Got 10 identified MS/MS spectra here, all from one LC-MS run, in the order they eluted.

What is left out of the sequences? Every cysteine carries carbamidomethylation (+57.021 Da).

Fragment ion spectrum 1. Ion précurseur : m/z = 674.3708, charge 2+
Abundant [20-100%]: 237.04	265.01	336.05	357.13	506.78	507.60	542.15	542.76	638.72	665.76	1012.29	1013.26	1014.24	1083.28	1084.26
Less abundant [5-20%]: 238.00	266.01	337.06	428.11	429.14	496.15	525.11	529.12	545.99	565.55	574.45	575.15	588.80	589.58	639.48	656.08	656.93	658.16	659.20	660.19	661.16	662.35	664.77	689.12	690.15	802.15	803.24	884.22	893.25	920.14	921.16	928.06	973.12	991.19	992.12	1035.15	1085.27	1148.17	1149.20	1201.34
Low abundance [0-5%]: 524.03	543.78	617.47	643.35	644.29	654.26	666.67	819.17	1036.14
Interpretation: TYAPLLCTAPIK
Reliability: very strong
Not ruled out: -
Explained intensity: 61%; Order not fixed by the main ion series: T1-Y2, P4-L5, P10-I11
Fragment assignments: y9 (1012.29); y9^2 (506.78); y10^2 (542.76); y9 isotope (1013.26); b3 (336.05); b2 (265.01); y10 (1083.28); a2 (237.04); y10 isotope (1084.26); y3 (357.13); y6 (689.12); b6 (659.20); b8 (920.14); b9 (991.19); y4 (428.11); y7 (802.15); b6 isotope (660.19); y6 isotope (690.15); b8 isotope (921.16); b11 (1201.34); y7 isotope (803.24); b5 (545.99); y5 (529.12); b7 (819.17)

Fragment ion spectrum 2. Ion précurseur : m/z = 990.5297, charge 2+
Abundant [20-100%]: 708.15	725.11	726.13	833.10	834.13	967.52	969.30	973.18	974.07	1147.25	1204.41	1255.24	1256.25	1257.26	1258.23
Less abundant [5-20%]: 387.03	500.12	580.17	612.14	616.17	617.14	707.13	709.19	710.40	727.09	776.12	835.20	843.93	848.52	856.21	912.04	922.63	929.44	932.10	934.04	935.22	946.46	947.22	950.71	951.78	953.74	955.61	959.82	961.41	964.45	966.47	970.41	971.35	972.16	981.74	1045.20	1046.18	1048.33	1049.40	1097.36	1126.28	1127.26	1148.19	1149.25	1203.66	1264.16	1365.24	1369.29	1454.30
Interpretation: GQVQQAIPLLVGCPACLR
Reliability: very strong
Not ruled out: -
Explained intensity: 44%; Order not fixed by the main ion series: G1-A6, P8-L9, P14-R18
Fragment assignments: y11 (1255.24); y11 isotope (1256.25); b7 (725.11); y7 (833.10); b7-NH3 (708.15); b12 (1204.41); b7 isotope (726.13); y8 (932.10); b9 (935.22); y5 (616.17); b10 (1048.33); b7-NH3 isotope (709.19); y6 (776.12); b7-H2O (707.13); y9 (1045.20); b6 (612.14); b10 isotope (1049.40)

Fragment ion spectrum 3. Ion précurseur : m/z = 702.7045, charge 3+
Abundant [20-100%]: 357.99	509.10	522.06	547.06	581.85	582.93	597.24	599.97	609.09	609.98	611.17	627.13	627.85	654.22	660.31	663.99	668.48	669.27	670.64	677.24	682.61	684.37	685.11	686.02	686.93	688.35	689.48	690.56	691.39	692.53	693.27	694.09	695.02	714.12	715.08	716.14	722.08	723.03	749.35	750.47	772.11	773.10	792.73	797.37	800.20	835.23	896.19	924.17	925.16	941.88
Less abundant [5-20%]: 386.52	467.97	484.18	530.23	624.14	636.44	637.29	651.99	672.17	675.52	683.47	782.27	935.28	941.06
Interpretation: SIAQISTPDASSILISPYDK
Reliability: strong
Not ruled out: -
Explained intensity: 24%; Order not fixed by the main ion series: S1-I5, S6-D9, A10-I13, P17-K20
Fragment assignments: b15^2 (749.35); y5 (609.09); b16^2 (792.73); b14^2 (693.27); y4 (522.06); y5 isotope (609.98); y6 (722.08); y15^2 (797.37); y7 (835.23); y11^2 (597.24); b13^2 (636.44)

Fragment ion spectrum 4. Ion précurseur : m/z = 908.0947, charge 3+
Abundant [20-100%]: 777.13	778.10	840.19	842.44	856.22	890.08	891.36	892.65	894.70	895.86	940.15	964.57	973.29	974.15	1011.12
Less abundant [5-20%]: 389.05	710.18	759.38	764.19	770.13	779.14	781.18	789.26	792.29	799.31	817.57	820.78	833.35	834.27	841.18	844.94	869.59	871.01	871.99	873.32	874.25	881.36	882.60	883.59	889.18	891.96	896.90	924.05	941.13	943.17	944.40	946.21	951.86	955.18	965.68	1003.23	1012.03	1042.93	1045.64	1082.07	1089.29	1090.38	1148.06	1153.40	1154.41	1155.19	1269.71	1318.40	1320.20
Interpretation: VSTEEGVEVIMEHEAAAYPFTQER
Reliability: strong
Not ruled out: -
Explained intensity: 41%; Order not fixed by the main ion series: V1-E5, G6-E8, V9-I10, M11-E12, H13-A15, P19-R24
Fragment assignments: y6 (777.13); y14^2 (840.19); y6 isotope (778.10); b18^2 (973.29); y8 (1011.12); b16^2 (856.22); y7 (940.15); b17^2 (891.96); y19^2 (1089.29); y7 isotope (941.13); y8 isotope (1012.03); y9 (1082.07); y16^2 (946.21); y10 or y20^2 (1153.40); y6^2 or a4 (389.05); y12^2 (710.18); b15^2 (820.78)

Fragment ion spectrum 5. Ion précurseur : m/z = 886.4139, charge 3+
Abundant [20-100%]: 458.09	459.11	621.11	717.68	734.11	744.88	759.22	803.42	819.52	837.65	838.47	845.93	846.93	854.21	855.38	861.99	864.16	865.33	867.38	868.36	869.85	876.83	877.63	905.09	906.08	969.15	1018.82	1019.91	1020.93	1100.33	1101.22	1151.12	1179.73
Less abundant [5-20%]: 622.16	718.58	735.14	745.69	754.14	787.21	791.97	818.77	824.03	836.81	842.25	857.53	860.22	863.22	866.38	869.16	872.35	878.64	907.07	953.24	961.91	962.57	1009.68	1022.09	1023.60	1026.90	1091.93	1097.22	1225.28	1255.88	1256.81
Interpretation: GDQTNFEIDPSFGVEASELYPDVK
Reliability: strong
Not ruled out: -
Explained intensity: 38%; Order not fixed by the main ion series: G1-E7, P10-V14, S17-E18, P21-V23
Fragment assignments: b19^2 (1018.82); y4 (458.09); y5 (621.11); b8 (905.09); b20^2 (1100.33); b8 isotope (906.08); y4 isotope (459.11); y16^2 (876.83); b16^2 (854.21); y6 (734.11); y15^2 (819.52); y5 isotope (622.16); b23^2 (1255.88); b15^2 (818.77); b14^2 (754.14); b7 (791.97); b18^2 (962.57); y6 isotope (735.14)

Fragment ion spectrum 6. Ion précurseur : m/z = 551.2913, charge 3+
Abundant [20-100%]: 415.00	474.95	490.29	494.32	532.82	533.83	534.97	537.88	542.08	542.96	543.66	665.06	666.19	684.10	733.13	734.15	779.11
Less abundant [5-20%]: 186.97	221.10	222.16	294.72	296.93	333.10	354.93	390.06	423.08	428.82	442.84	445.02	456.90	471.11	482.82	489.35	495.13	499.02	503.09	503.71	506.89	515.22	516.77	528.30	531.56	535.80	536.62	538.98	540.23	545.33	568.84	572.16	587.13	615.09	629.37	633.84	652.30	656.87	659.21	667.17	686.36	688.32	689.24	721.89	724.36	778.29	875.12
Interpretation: GEVTTVTWILEFEK
Reliability: very strong
Not ruled out: -
Explained intensity: 26%; Order not fixed by the main ion series: G1-E2, T4-T7, L10-E11, F12-K14
Fragment assignments: y5 (665.06); b9^2 (494.32); b10-H2O^2 (542.08); y12^2 (733.13); y11^2 (684.10); y5 isotope (666.19); y7^2 (482.82); b2 (186.97); y6 (778.29); b7 (688.32); y3 (423.08); b8-H2O^2 (428.82)

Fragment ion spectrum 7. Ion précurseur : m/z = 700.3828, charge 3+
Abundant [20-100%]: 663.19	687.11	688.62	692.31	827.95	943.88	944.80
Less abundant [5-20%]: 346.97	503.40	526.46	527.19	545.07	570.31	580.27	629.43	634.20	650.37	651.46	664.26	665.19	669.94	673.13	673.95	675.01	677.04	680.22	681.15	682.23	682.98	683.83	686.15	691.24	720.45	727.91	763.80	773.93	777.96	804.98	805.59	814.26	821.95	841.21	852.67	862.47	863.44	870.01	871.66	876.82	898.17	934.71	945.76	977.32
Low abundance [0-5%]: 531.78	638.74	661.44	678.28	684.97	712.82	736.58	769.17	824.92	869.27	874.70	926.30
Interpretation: LVYDALVWSSLHGLVVGDR
Reliability: very strong
Not ruled out: -
Explained intensity: 28%; Order not fixed by the main ion series: L1-V2, A5-W8, S9-L11, H12-L14, V16-R19
Fragment assignments: y17^2 (943.88); b15^2 (827.95); b12-H2O^2 (683.83); y10^2 or y5-H2O (527.19); b14^2 (777.96); y15^2 (804.98); y16^2 (862.47); y8 (852.67); y11^2 (570.31)

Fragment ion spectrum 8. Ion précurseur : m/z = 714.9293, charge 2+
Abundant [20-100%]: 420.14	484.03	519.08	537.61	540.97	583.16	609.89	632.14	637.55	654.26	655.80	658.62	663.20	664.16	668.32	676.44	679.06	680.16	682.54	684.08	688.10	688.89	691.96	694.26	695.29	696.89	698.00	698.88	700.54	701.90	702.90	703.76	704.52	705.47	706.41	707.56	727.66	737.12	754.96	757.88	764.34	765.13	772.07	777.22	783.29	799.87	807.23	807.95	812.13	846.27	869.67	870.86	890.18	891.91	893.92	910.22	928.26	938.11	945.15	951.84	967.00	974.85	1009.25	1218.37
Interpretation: VVGDLVTLLVLCK
Reliability: very strong
Not ruled out: -
Explained intensity: 3%; Order not fixed by the main ion series: V1-V6, T7-V10, L11-K13
Fragment assignments: y7 (846.27); b6 (583.16); y3 (420.14)

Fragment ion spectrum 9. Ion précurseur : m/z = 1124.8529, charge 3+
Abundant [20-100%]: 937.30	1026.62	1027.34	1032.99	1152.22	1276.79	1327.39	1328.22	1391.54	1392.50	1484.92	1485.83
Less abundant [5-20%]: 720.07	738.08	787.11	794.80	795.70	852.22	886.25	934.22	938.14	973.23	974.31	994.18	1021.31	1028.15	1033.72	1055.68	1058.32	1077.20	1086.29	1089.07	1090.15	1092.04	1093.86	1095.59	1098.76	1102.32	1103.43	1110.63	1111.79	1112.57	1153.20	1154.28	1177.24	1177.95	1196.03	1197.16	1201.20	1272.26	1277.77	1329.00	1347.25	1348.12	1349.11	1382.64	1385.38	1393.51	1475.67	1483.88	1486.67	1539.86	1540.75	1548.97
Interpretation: YLQWETCFEELGLDLKPVTDCYTSGYGK
Reliability: strong
Not ruled out: -
Explained intensity: 26%; Order not fixed by the main ion series: Y1-L2, C7-E10, L11-D14, L15-V18, T19-K28
Fragment assignments: y25^2 (1484.92); y23^2 (1327.39); y24^2 (1391.54); y22^2 (1276.79); y14^2 (794.80); y26^2 (1548.97); b18^2 (1111.79); y18^2 (994.18)

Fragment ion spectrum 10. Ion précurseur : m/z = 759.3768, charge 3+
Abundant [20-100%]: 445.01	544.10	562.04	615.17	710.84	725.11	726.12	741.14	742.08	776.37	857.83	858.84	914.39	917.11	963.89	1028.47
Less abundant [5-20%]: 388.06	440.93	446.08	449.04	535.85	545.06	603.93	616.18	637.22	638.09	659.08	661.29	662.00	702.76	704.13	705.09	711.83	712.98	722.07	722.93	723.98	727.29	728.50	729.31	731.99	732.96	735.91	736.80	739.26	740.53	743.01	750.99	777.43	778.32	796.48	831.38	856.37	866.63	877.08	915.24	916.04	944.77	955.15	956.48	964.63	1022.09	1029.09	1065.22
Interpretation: GYEVLYMVDAIDEYAVGQLK
Reliability: strong
Not ruled out: -
Explained intensity: 51%; Order not fixed by the main ion series: G1-Y2, A10-E13, Q18-L19
Fragment assignments: y15^2 (857.83); y4 (445.01); y13^2 (710.84); b6 (725.11); y14^2 (776.37); y16^2 (914.39); b5 (562.04); y17^2 (963.89); y6 (615.17); y5 (544.10); y18^2 (1028.47); b8 (955.15); y12^2 (661.29); b15^2 (866.63); y7 (778.32); b4 (449.04); y4 isotope (446.08); b19^2 (1065.22); y3 (388.06); y6 isotope (616.18); y5 isotope (545.06); b14^2 (831.38); b17^2 (944.77); y11^2 (603.93)

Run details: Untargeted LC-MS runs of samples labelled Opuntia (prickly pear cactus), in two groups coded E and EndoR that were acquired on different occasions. The digest was prepared with trypsin. Spectra were acquired by CID fragmentation. Fragment tolerance: 0.5 m/z.